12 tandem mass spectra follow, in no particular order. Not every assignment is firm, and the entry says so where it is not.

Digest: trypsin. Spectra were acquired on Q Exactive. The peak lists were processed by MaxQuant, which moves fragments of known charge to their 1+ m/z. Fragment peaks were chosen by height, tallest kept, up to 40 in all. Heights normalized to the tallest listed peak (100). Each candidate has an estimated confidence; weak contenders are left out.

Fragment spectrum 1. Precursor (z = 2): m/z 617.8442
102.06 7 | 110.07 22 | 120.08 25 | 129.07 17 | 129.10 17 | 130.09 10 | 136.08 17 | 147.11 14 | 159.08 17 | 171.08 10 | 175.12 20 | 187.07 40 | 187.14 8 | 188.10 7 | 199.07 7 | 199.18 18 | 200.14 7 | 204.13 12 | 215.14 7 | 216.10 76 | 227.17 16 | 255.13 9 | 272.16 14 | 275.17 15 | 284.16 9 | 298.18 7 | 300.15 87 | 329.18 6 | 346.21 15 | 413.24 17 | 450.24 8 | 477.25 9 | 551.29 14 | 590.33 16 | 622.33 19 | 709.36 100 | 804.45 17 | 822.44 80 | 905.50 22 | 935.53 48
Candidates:
* TNLTTIIMAAGK at M+1 - fairly confident, 90%
Modified residues: none
Formula: C53H96N14O17S
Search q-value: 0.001
Observed mass: 1233.674 Da (M+1 peak)
Assigned peaks:
  129.10 y1-H2O
  130.09 y1-NH3
  147.11 y1
  188.10 a2
  199.07 b2-NH3
  204.13 y2
  216.10 b2
  275.17 y3
  329.18 b3
  346.21 y4
  477.25 y5
  590.33 y6
  804.45 y8
  905.50 y9

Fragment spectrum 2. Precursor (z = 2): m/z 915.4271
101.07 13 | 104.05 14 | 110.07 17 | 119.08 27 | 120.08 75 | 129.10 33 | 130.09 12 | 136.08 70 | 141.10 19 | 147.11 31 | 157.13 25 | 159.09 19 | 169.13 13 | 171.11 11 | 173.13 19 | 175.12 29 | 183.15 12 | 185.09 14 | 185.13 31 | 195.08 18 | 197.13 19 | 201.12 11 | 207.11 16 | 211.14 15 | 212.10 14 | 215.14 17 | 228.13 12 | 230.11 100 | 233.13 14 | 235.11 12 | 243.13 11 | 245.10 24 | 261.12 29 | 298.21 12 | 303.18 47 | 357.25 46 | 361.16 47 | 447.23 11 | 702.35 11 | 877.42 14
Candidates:
* TQMINFFNMGNLDQR at M+1 - tentative, 55%
Observed mass: 1828.840 Da (M+1 peak)
Assigned peaks:
  101.07 imm. Q
  104.05 imm. M
  120.08 imm. F
  175.12 y1
  212.10 b2-H2O
  230.11 b2
  303.18 y2
  361.16 b3
  702.35 y6

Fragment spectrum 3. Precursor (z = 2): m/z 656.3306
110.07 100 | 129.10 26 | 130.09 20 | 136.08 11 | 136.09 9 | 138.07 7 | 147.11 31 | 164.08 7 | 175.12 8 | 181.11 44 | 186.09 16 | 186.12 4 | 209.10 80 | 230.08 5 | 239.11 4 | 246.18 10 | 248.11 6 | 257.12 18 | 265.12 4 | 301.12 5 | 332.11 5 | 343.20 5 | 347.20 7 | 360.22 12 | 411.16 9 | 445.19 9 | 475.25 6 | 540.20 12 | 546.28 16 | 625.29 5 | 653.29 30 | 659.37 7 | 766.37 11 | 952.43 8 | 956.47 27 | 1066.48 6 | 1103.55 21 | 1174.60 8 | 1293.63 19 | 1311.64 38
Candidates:
* HASDE[Methyl]VIADNVK - tentative, 50%
* HASD[Methyl]EVIADNVK - doubtful, 5%
Same sequence; the site is what is uncertain.
Observed mass: 1310.647 Da
Assigned peaks (first sequence):
  110.07 imm. H
  129.10 y1-H2O
  130.09 y1-NH3
  147.11 y1
  181.11 a2
  209.10 b2
  230.08 internal DN
  246.18 y2
  301.12 internal ADN
  343.20 y3-NH3
  360.22 y3
  411.16 b4
  445.19 internal SDE[Methyl]V
  475.25 y4
  546.28 y5
  625.29 a6
  653.29 b6
  659.37 y6
  766.37 b7
  952.43 b9
  1066.48 b10
  1103.55 y10
  1174.60 y11

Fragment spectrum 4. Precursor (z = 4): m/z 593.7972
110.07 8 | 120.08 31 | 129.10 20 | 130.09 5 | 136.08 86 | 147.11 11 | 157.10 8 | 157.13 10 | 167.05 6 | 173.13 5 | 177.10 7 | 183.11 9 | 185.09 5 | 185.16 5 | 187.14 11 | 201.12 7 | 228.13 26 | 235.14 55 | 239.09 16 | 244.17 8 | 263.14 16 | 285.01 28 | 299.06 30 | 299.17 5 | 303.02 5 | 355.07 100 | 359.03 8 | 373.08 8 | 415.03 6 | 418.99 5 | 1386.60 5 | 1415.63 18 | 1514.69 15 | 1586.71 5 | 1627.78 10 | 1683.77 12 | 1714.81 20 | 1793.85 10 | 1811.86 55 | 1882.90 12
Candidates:
* YVAGVAPSLVSSVTAISSPEQGSK, carrying a calcium ion in place of two protons (+37.947 Da) at an undetermined site - tentative, 40%
Observed mass: 2371.160 Da
Assigned peaks:
  129.10 y1-H2O
  130.09 y1-NH3
  136.08 imm. Y
  147.11 y1
  157.10 internal GV
  173.13 internal SL-CO
  183.11 internal SL-H2O
  185.09 internal PS
  201.12 internal SL
  228.13 internal VAG
  235.14 a2
  263.14 b2
  299.17 internal AGVA
  1415.63 y14
  1514.69 y15
  1627.78 y16
  1714.81 y17
  1793.85 y18-H2O
  1811.86 y18
  1882.90 y19

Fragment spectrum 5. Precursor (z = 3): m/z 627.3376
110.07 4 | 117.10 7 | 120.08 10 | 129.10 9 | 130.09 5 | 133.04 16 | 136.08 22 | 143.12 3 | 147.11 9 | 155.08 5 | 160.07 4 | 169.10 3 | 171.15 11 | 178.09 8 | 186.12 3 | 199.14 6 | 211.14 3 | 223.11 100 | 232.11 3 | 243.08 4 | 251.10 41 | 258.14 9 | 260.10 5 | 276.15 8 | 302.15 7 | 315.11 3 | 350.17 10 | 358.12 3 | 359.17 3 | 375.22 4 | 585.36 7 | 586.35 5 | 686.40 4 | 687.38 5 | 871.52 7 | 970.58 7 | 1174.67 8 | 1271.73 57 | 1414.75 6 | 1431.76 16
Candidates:
* SYVVC[Carbamidomethyl]PGFVK[Carbamidomethyl]TPLVEK - fairly confident, 90%
Modified residues: carbamidomethylation on C5 and carbamidomethylation on K10
Formula: C87H138N20O24S
Precursor mass error: -0.2 ppm
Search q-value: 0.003
Observed mass: 1878.991 Da
Assigned peaks:
  120.08 imm. F
  129.10 y1-H2O
  130.09 y1-NH3
  133.04 imm. C(cam)
  136.08 imm. Y
  147.11 y1
  155.08 internal PG
  171.15 internal VV-CO
  199.14 internal VV
  211.14 internal PL
  223.11 a2
  232.11 internal VC[Carbamidomethyl]-CO
  251.10 b2
  258.14 y2-H2O
  260.10 internal VC[Carbamidomethyl]
  276.15 y2
  302.15 internal PGF
  315.11 internal C[Carbamidomethyl]PG
  350.17 b3
  359.17 internal VVC[Carbamidomethyl]
  375.22 y3
  585.36 y5
  686.40 y6
  687.38 internal PGFVK[Carbamidomethyl]T
  871.52 y7
  970.58 y8
  1174.67 y10
  1271.73 y11
  1414.75 y12-NH3
  1431.76 y12

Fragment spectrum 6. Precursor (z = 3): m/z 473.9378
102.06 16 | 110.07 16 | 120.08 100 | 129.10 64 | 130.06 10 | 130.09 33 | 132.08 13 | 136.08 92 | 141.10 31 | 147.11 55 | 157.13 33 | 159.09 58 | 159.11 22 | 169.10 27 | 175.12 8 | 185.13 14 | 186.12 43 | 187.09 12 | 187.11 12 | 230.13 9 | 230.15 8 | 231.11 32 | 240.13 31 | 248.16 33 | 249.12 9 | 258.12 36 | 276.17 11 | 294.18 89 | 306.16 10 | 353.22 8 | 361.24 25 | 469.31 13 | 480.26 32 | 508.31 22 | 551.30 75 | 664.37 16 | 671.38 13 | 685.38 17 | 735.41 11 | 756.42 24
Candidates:
* LAK[Carbamidomethyl]VSEAIAWFK - leaning, 75%
Observed mass: 1418.792 Da
Assigned peaks:
  102.06 imm. E
  120.08 imm. F
  129.10 y1-H2O
  130.09 y1-NH3
  147.11 y1
  157.13 a2
  159.09 imm. W
  159.11 internal VS-CO
  169.10 internal VS-H2O
  185.13 b2
  187.11 internal VS
  230.13 internal AW-CO
  258.12 internal AW
  276.17 y2-H2O
  294.18 y2
  353.22 b3-NH3
  469.31 b4
  480.26 y3
  551.30 y4
  664.37 y5
  685.38 b6
  735.41 y6
  756.42 b7

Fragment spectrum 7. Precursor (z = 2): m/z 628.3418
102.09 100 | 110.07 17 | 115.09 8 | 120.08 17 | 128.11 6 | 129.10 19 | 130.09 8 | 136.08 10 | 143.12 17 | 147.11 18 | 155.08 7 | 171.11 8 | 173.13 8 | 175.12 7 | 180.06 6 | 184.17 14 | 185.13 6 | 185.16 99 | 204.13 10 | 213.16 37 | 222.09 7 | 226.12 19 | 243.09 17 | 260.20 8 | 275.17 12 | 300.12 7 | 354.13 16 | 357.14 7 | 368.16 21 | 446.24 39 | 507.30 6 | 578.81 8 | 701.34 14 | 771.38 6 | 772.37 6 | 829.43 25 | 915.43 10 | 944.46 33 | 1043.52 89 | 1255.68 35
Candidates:
* VIVDANHPLAGK with a sodium ion in place of a proton (+21.982 Da); the site is not settled - fairly confident, 90%
Observed mass: 1254.669 Da
Assigned peaks:
  110.07 imm. H
  129.10 y1-H2O
  130.09 y1-NH3
  147.11 y1
  185.13 internal LA
  185.16 a2
  204.13 y2
  213.16 b2
  275.17 y3
  578.81 y11(2+)
  771.38 b7
  944.46 y9
  1043.52 y10
  1255.68 precursor

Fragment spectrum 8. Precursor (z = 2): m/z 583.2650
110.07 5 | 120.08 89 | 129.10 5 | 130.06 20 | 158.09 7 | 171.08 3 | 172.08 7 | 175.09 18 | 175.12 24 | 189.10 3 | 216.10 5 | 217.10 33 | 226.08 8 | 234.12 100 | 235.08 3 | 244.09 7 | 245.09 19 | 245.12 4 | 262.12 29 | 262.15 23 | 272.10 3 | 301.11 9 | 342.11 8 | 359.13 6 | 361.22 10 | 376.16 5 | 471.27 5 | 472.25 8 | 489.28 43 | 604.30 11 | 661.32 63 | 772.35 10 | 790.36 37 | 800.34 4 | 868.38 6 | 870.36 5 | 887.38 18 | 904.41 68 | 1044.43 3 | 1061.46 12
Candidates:
* NFNEGDQVSR - confident, 99%
Modified residues: none
Formula: C47H72N16O19
Precursor mass error: -0.4 ppm
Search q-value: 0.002
Observed mass: 1164.515 Da
Assigned peaks:
  120.08 imm. F
  158.09 y1-NH3
  175.12 y1
  216.10 internal NE-CO
  226.08 internal NE-H2O
  234.12 a2
  244.09 internal NE
  245.09 b2-NH3
  245.12 y2-NH3
  262.12 b2
  262.15 y2
  301.11 internal NEG
  359.13 b3-NH3
  361.22 y3
  376.16 b3
  471.27 y4-H2O
  472.25 y4-NH3
  489.28 y4
  604.30 y5
  661.32 y6
  772.35 y7-H2O
  790.36 y7
  887.38 y8-NH3
  904.41 y8

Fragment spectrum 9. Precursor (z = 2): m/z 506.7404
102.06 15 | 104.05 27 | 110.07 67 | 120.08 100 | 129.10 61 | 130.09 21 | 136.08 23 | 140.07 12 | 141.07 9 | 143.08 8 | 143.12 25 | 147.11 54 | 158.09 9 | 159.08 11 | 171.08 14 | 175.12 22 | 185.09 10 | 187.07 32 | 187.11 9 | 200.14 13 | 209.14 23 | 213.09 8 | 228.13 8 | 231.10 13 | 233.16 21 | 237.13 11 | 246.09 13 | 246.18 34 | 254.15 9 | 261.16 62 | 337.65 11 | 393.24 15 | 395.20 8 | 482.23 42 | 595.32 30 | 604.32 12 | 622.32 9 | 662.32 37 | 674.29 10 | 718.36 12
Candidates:
* ETGEISYGR at M+1 - confident, 99%
Modified residues: none
Formula: C42H66N12O17
Observed mass: 1011.466 Da (M+1 peak)
Assigned peaks:
  102.06 a1
  136.08 imm. Y
  158.09 y1-NH3
  175.12 y1
  213.09 b2-H2O
  231.10 b2
  395.20 y3
  482.23 y4
  595.32 y5

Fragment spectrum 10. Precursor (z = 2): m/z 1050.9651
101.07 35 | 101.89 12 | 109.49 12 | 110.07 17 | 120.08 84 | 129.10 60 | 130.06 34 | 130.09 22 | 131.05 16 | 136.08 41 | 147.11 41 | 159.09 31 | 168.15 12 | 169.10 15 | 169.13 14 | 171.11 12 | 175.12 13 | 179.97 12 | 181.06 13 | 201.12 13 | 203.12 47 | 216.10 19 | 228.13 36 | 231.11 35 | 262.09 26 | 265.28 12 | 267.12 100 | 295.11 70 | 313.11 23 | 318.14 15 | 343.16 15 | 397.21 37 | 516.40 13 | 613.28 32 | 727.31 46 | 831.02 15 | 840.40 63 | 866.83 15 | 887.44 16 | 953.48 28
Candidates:
* M[Oxidation]FSQN[Deamidated]FDNFILNTDSYK - tentative, 40%
* M[Oxidation]FSQNFDN[Deamidated]FILNTDSYK - doubtful, 25%
* M[Oxidation]FSQ[Deamidated]NFDNFILNTDSYK - doubtful, 10%
Observed mass: 2099.916 Da
Assigned peaks (first sequence):
  101.07 imm. Q
  120.08 imm. F
  129.10 y1-H2O
  130.09 y1-NH3
  136.08 imm. Y
  147.11 y1
  216.10 internal SQ
  228.13 internal LN
  231.11 b2-CH4SO
  267.12 a2
  295.11 b2
  318.14 b3-CH4SO
  397.21 y3
  613.28 y5
  727.31 y6
  840.40 y7
  953.48 y8

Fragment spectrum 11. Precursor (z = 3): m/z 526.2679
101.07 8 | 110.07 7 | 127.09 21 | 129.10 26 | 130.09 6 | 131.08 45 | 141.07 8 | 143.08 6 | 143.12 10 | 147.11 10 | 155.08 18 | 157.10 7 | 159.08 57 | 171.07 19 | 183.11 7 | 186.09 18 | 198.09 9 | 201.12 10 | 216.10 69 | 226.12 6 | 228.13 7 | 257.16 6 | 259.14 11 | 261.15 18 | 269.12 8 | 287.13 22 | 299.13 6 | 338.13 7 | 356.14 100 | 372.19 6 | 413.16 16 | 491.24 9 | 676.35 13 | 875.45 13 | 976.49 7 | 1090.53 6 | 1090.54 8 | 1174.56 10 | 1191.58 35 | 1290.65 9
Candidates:
* TGGAVTNTAQK[Carbamidomethyl]TENK - leaning, 75%
Observed mass: 1575.782 Da
Assigned peaks:
  101.07 imm. Q
  129.10 y1-H2O
  130.09 y1-NH3
  131.08 y2(2+)
  141.07 b2-H2O
  147.11 y1
  159.08 b2
  183.11 internal VT-H2O
  186.09 internal GGA
  198.09 b3-H2O
  201.12 internal VT
  216.10 b3
  228.13 internal GAV
  259.14 a4
  261.15 y2
  269.12 b4-H2O
  287.13 b4
  372.19 y3-H2O
  491.24 y4
  676.35 y5
  875.45 y7
  976.49 y8
  1090.54 y9
  1174.56 y10-NH3
  1191.58 y10
  1290.65 y11

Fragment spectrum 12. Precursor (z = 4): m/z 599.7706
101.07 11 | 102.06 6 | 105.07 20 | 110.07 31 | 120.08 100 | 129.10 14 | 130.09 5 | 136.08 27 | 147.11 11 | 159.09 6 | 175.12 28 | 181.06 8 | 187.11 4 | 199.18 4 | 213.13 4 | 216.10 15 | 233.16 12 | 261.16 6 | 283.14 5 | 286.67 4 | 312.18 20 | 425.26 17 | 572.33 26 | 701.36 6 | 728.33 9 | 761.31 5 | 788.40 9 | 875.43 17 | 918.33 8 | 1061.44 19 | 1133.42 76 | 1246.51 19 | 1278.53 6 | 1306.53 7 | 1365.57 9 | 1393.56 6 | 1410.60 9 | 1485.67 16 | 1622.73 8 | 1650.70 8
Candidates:
* SQPSFQSFADLFQSSEFIHR + a calcium ion in place of two protons (+37.947 Da) (site open) - fairly confident, 90%
Observed mass: 2395.053 Da
Assigned peaks:
  101.07 imm. Q
  102.06 imm. E
  110.07 imm. H
  120.08 imm. F
  175.12 y1
  213.13 y3(2+)
  216.10 b2
  233.16 internal LF-CO
  261.16 internal LF
  286.67 y4(2+)
  312.18 y2
  425.26 y3
  572.33 y4
  701.36 y5
  788.40 y6
  875.43 y7
  1133.42 b10
  1246.51 b11
  1365.57 a12
  1393.56 b12